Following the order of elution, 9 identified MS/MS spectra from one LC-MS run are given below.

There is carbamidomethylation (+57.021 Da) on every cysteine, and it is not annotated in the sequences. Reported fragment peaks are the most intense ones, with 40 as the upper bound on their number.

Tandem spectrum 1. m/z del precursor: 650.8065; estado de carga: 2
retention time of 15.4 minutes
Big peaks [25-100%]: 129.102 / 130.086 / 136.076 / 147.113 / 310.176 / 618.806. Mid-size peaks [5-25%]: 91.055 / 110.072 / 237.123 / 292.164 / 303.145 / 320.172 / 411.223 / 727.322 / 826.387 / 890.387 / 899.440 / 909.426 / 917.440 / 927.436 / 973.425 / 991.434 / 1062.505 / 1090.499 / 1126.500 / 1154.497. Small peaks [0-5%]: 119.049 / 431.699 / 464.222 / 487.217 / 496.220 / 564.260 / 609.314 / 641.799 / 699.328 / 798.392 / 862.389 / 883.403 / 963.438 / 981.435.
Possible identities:
1) YRPM[Oxidation]YYTYK (99%)
Protein match: Uncharacterized protein (RIL182_02464, C7GH51) | Species: Roseburia intestinalis
Interpreted peaks:
136.076,Imm-Y
147.113,y1
618.806,prec-CH4SO²⁺
129.102,y1-H2O
130.086,y1-NH3
310.176,y2
303.145,b2-NH3
320.172,b2
991.434,b7
927.436,b7-CH4SO
411.223,y3
727.322,b5
890.387,b6
1090.499,b8-CH4SO
917.440,y7-CH4SO
826.387,b6-CH4SO
1126.500,a8
973.425,b7-H2O
1154.497,b8
292.164,y2-H2O
963.438,a7
699.328,a5
981.435,y7
496.220,b7²⁺
564.260,b4
641.799,prec-H2O²⁺
487.217,b7-H2O²⁺
862.389,a6

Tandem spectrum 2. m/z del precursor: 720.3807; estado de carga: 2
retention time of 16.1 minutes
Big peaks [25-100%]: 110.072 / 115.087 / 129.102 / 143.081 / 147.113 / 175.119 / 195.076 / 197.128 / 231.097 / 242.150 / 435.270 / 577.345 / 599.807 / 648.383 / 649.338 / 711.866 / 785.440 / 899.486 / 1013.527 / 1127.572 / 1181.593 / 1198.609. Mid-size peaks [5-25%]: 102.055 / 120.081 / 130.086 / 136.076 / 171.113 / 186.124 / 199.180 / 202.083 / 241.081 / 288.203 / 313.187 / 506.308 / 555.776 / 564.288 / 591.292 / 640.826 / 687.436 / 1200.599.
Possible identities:
1) AAVANNNHAAAFIR (99%)
Interpreted peaks:
242.150,b3
175.119,y1
648.383,y6
785.440,y7
143.081,b2
1127.572,y10
577.345,y5
599.807,y11²⁺
1198.609,y11
110.072,Imm-H
711.866,prec-NH3²⁺
1013.527,y9
115.087,a2
899.486,y8
649.338,y12²⁺
435.270,y3
506.308,y4
591.292,y11-NH3²⁺
313.187,b4
555.776,y10-NH3²⁺
640.826,y12-NH3²⁺
171.113,int(AV)
288.203,y2
120.081,Imm-F
564.288,y10²⁺

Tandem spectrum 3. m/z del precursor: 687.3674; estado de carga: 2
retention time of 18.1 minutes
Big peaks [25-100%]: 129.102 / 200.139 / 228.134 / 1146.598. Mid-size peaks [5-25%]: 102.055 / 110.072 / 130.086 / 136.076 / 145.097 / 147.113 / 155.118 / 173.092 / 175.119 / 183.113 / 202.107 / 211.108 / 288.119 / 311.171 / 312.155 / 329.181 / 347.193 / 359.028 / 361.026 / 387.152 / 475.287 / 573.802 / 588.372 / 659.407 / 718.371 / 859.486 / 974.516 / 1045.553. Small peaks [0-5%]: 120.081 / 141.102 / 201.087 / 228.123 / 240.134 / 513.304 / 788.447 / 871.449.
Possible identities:
1) NLTADAEALKAEK (99%)
Protein match: Mu-Gam protein, DNA end protection (RIL182_02279, C7GC36) | Species: Roseburia intestinalis
Interpreted peaks:
200.139,a2
228.134,b2
129.102,y1-H2O
1146.598,y11
1045.553,y10
974.516,y9
147.113,y1
311.171,b3-H2O
329.181,b3
475.287,y4
859.486,y8
130.086,y1-NH3
573.802,y11²⁺
659.407,y6
347.193,y3
145.097,int(TA-CO)
312.155,b3-NH3
211.108,b2-NH3
173.092,int(TA)
387.152,int(ADAE)
588.372,y5
288.119,int(TAD)
102.055,Imm-E
788.447,y7
201.087,int(AE)

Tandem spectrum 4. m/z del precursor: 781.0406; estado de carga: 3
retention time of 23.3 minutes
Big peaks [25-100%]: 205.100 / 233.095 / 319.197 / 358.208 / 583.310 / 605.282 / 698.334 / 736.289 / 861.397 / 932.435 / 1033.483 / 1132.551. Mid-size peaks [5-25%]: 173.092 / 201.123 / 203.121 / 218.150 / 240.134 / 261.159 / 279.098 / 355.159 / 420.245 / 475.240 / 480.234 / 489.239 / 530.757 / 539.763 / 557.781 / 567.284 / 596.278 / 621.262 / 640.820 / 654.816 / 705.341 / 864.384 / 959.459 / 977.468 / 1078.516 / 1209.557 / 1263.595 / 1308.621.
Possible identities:
1) [Gln->pyro-Glu]-QKDEHDKITMVTAYDYTTAK (99%)
Protein match: 3-methyl-2-oxobutanoate hydroxymethyltransferase (panB, C7GCJ1) | Species: Roseburia intestinalis
Interpreted peaks:
1033.483,y9
861.397,y7
932.435,y8
583.310,y5
698.334,y6
1132.551,y10
605.282,b10²⁺
233.095,int(TM)
736.289,b6
205.100,int(TM-CO)
319.197,y3
864.384,b7
420.245,y4
977.468,b8
654.816,b11²⁺
240.134,b2
621.262,b5
959.459,b8-H2O
218.150,y2
489.239,b8²⁺
539.763,b9²⁺
201.123,y2-NH3
173.092,int(TA)
355.159,b3
705.341,b12²⁺
480.234,b8-H2O²⁺
1209.557,b10
530.757,b9-H2O²⁺
596.278,b10-H2O²⁺
1263.595,y11
1308.621,b11
1078.516,b9
279.098,int(YD)

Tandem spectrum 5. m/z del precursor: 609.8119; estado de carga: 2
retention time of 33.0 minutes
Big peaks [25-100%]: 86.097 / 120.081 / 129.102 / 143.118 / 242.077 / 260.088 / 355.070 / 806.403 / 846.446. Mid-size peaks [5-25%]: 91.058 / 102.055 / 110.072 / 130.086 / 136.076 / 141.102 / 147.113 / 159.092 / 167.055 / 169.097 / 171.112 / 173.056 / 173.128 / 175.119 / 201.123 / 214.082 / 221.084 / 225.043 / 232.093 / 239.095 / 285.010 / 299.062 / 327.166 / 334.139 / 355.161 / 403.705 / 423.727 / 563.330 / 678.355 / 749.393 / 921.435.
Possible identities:
1) DGSLPADGAFIR (99%)
Protein match: Phosphoglucomutase (pgcA_2, C7G8F2) | Species: Roseburia intestinalis
Interpreted peaks:
86.097,Imm-L/I
846.446,y8
120.081,Imm-F
260.088,b3
242.077,b3-H2O
563.330,y5
423.727,y8²⁺
175.119,y1
232.093,a3
173.056,b2
201.123,int(SL)
749.393,y7
678.355,y6
141.102,int(PA-CO)
169.097,int(PA)
355.161,b4-H2O
173.128,int(SL-CO)

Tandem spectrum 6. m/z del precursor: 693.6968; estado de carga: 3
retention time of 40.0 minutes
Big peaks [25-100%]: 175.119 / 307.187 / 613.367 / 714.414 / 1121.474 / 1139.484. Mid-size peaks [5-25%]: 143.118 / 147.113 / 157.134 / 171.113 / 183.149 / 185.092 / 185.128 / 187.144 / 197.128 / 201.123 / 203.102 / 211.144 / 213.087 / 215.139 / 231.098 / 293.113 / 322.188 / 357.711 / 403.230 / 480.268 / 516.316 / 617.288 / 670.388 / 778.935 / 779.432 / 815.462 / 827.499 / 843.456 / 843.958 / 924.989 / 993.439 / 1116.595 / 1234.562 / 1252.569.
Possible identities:
1) ETYETRTEELITPILDR (99%)
Interpreted peaks:
613.367,y5
714.414,y6
175.119,y1
1121.474,b9-H2O
307.187,y5²⁺
1139.484,b9
1252.569,b10
827.499,y7
1234.562,b10-H2O
924.989,y15²⁺
403.230,y3
516.316,y4
215.139,int(IT)
213.087,b2-H2O
203.102,a2
211.144,int(PI)
183.149,int(PI-CO)
231.098,b2
779.432,y13²⁺+i
293.113,int(YE)
778.935,y13²⁺
197.128,int(IT-H2O)
843.958,y14²⁺+i
357.711,y6²⁺
843.456,y14²⁺
187.144,int(IT-CO)

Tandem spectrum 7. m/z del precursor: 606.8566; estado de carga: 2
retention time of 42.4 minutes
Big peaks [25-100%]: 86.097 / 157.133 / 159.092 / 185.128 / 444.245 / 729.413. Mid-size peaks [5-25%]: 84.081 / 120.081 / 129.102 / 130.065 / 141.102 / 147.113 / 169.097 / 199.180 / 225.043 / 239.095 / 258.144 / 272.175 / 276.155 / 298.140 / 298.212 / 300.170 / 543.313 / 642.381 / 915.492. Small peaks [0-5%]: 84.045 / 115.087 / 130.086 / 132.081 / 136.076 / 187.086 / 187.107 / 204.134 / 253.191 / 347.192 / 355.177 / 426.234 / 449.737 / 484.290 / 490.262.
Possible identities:
1) LALWSVVPAEK (99%)
Protein match: Membrane-associated protease 1 (RIL182_02785, C7GEE9) | Species: Roseburia intestinalis
Interpreted peaks:
86.097,Imm-L/I
444.245,y4
185.128,b2
159.092,Imm-W
729.413,y7
157.133,a2
141.102,int(PA-CO)
915.492,y8
298.140,int(PAE)
129.102,y1-H2O
543.313,y5
272.175,int(LW-CO)
300.170,int(LW)
298.212,b3
84.081,Imm-K-NH3
276.155,y2
642.381,y6
258.144,y2-H2O
169.097,int(PA)
147.113,y1
187.107,int(SV)
347.192,y3
426.234,y4-H2O
130.086,y1-NH3
484.290,b4
84.045,Imm-E-H2O
449.737,y8-NH3²⁺

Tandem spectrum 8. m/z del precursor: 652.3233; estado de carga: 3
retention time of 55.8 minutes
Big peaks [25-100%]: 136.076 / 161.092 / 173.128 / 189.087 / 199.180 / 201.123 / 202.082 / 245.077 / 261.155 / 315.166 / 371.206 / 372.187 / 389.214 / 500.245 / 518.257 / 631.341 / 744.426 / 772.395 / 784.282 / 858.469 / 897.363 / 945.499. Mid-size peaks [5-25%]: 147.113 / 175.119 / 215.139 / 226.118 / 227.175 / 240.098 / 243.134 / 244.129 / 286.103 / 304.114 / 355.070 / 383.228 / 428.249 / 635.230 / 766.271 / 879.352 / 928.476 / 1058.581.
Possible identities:
1) TSDEYGMLLSNLLEQNK (99%)
Protein match: Type III pantothenate kinase (coaX, C7G5P8) | Species: Roseburia intestinalis
Interpreted peaks:
631.341,y5
518.257,y4
945.499,y8
372.187,y3-NH3
261.155,y2
173.128,int(LS-CO)
201.123,int(LS)
136.076,Imm-Y
202.082,int(SN)
161.092,a2
784.282,b7
500.245,y4-H2O
389.214,y3
315.166,int(LSN)
858.469,y7
189.087,b2
897.363,b8
199.180,int(LL-CO)
744.426,y6
245.077,int(DE)
371.206,y3-H2O
928.476,y8-NH3
1058.581,y9
635.230,b6-H2O
428.249,int(LLSN)
766.271,b7-H2O
244.129,y2-NH3
215.139,int(LE-CO)
147.113,y1
304.114,b3
243.134,int(LE)
879.352,b8-H2O
227.175,int(LL)
286.103,b3-H2O

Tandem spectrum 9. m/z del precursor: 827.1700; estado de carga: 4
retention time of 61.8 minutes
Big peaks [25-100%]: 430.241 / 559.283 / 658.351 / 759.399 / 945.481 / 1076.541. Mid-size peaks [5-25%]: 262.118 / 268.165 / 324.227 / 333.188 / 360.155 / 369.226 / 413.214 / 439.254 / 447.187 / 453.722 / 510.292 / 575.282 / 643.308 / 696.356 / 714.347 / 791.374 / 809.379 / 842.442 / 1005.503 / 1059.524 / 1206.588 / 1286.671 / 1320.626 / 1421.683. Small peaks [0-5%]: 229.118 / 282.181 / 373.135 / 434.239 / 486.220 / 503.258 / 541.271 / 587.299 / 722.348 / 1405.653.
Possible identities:
1) YAKPDFSPVAPLLDAGELTNFNWTVEPGTR (99%)
Protein match: Peptidase, M56 family (RIL182_03227, C7G782) | Species: Roseburia intestinalis
Interpreted peaks:
430.241,y4
759.399,y7
559.283,y5
658.351,y6
1076.541,b10
945.481,y8
439.254,int(PLLD)
1059.524,y9
809.379,b7
1005.503,b9
453.722,b8²⁺
413.214,y4-NH3
268.165,int(PVA)
575.282,b5
791.374,b7-H2O
447.187,int(PDFS)
510.292,int(PLLDA)
1421.683,y12
333.188,y3
1320.626,y11
324.227,int(PLL)
262.118,int(NF)
1206.588,y10
360.155,int(PDF)
643.308,int(PDFSPV)
1286.671,b12
503.258,b9²⁺
229.118,int(LD)
373.135,int(DAGE)
541.271,y5-H2O
282.181,int(APL)
722.348,b6
587.299,b11²⁺

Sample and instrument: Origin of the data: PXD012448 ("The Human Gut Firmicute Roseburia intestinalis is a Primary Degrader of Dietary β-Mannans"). Biological source: Roseburia intestinalis L1-82. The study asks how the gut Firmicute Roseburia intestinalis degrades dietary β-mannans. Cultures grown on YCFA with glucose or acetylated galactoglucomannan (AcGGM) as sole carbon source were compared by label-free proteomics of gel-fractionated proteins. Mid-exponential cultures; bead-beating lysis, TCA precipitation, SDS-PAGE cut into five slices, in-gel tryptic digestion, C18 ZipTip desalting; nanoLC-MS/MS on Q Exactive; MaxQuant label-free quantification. The sample: strain: L1-82; genome: PRJNA30005; medium: YCFA with 0.5% acetylated galactoglucomannan; time: mid-exponential phase. Digestion: trypsin. Fragmentation: HCD; instrument: Q Exactive.